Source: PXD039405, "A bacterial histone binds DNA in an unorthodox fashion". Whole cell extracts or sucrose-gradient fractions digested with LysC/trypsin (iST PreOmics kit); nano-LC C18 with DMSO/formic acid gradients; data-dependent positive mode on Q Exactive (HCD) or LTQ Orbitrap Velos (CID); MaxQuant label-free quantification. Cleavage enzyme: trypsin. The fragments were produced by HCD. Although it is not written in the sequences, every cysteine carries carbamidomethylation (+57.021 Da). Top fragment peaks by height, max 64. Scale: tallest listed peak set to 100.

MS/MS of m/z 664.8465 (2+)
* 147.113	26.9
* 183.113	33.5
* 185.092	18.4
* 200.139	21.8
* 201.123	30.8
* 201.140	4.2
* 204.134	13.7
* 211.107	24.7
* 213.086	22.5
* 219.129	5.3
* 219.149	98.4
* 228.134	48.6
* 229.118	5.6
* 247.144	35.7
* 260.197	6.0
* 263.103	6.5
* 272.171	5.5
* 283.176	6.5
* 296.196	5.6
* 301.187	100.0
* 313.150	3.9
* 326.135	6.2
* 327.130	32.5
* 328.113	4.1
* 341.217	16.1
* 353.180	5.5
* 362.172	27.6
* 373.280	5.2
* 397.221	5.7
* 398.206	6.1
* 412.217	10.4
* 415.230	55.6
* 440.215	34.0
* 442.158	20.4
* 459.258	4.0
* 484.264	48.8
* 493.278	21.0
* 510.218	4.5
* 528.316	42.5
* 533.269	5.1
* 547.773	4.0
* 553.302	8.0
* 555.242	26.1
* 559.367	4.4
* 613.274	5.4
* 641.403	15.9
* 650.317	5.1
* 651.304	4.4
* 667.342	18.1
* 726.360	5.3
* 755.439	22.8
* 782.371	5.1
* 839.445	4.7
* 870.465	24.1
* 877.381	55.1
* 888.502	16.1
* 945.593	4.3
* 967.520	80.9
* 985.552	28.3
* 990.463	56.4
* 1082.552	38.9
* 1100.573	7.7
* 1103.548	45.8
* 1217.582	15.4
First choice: VFDPDNIINPGK (almost certain)
Modified residues: none | Monoisotopic mass: 1327.6772 Da | Intensity explained: 65% | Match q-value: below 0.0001 | Taxon: Bdellovibrio bacteriovorus | Precursor neutral mass: 1327.678 Da
Assigned peaks:
* 147.113	26.9 "y1"
* 183.113	33.5 "?"
* 185.092	18.4 "internal DP-CO"
* 200.139	21.8 "internal NI-CO"
* 201.123	30.8 "?"
* 201.140	4.2 "internal NI-CO M+1"
* 204.134	13.7 "y2"
* 211.107	24.7 "?"
* 213.086	22.5 "internal DP"
* 219.129	5.3 "?"
* 219.149	98.4 "a2"
* 228.134	48.6 "internal NI"
* 229.118	5.6 "?"
* 247.144	35.7 "b2"
* 260.197	6.0 "?"
* 263.103	6.5 "internal FD"
* 272.171	5.5 "?"
* 283.176	6.5 "y3-H2O"
* 296.196	5.6 "?"
* 301.187	100.0 "y3"
* 313.150	3.9 "?"
* 326.135	6.2 "?"
* 327.130	32.5 "internal PDN"
* 328.113	4.1 "internal DPD"
* 341.217	16.1 "internal NII"
* 353.180	5.5 "?"
* 362.172	27.6 "b3"
* 373.280	5.2 "?"
* 397.221	5.7 "y4-H2O"
* 398.206	6.1 "y4-NH3"
* 412.217	10.4 "?"
* 415.230	55.6 "y4"
* 440.215	34.0 "internal PDNI"
* 442.158	20.4 "internal DPDN"
* 459.258	4.0 "?"
* 484.264	48.8 "y9(2+)"
* 493.278	21.0 "?"
* 510.218	4.5 "?"
* 528.316	42.5 "y5"
* 533.269	5.1 "y10-NH3(2+)"
* 547.773	4.0 "?"
* 553.302	8.0 "?"
* 555.242	26.1 "?"
* 559.367	4.4 "?"
* 613.274	5.4 "?"
* 641.403	15.9 "y6"
* 650.317	5.1 "?"
* 651.304	4.4 "?"
* 667.342	18.1 "internal PDNIIN"
* 726.360	5.3 "?"
* 755.439	22.8 "y7"
* 782.371	5.1 "?"
* 839.445	4.7 "?"
* 870.465	24.1 "y8"
* 877.381	55.1 "?"
* 888.502	16.1 "?"
* 945.593	4.3 "?"
* 967.520	80.9 "y9"
* 985.552	28.3 "?"
* 990.463	56.4 "?"
* 1082.552	38.9 "y10"
* 1100.573	7.7 "?"
* 1103.548	45.8 "?"
* 1217.582	15.4 "?"